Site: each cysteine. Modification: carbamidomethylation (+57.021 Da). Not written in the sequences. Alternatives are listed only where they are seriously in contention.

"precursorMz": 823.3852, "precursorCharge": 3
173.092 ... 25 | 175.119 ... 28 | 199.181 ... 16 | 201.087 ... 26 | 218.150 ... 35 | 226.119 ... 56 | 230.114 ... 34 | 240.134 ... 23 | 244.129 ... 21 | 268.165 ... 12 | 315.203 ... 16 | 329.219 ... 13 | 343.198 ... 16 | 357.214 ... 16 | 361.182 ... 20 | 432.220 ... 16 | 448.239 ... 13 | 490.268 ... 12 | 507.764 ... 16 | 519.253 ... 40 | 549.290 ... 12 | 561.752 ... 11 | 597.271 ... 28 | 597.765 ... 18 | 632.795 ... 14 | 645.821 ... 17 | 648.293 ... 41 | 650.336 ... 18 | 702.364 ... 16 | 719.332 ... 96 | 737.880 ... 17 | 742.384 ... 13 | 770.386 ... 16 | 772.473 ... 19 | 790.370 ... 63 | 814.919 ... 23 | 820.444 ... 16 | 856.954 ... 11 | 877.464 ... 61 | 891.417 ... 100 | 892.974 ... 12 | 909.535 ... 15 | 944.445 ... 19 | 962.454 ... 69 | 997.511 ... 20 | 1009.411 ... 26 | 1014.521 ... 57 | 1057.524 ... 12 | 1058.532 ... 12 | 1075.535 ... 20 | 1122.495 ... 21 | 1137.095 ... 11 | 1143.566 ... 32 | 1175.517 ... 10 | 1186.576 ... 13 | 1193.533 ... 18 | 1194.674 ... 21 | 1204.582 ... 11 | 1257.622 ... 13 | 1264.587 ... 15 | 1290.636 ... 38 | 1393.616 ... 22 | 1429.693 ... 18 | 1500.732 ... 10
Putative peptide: TAGLFSSDDDLAAELATAAESAGER [very strong, 99%]
Molecular formula: C102H162N28O43
Calculated mass: 2467.1351 Da
Explained intensity: 56%
Bonds covered: 18 of 24
Taxon: Frankia alni
Observed mass: 2467.134 Da
Fragment ions: 175.119 -> y1+ +R; 361.182 -> y3+ +GE; 432.220 -> y4+ +A; 519.253 -> y5+ +S; 648.293 -> y6+ +E; 719.332 -> y7+ +A; 790.370 -> y8+ +A; 891.417 -> y9+ +T; 962.454 -> y10+ +A; 1075.535 -> y11+ +L; 1204.582 -> y12+ +E; 173.092 -> b2+ +TA; 230.114 -> b3+ +G; 343.198 -> b4+ +L; 490.268 -> b5+ +F; 1009.411 -> b10+; 1122.495 -> b11+ +L; 1193.533 -> b12+ +A; 1393.616 -> b14+ +AE; 944.445 -> y10-H2O+; 1057.524 -> y11-H2O+; 1186.576 -> y12-H2O+; 1175.517 -> b12-H2O+; 315.203 -> a4+; 201.087 -> int. AE; 226.119 -> int. ATA-H2O; 244.129 -> int. ATA; 357.214 -> int. LATA; 1058.532 -> y11-H2O+ isotope

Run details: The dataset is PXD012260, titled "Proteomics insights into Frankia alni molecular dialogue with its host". Sample species: Frankia alni ACN14a. Conditions of this sample: strain: ACN14a. The peptides result from digestion with trypsin. MS/MS acquired on Q Exactive.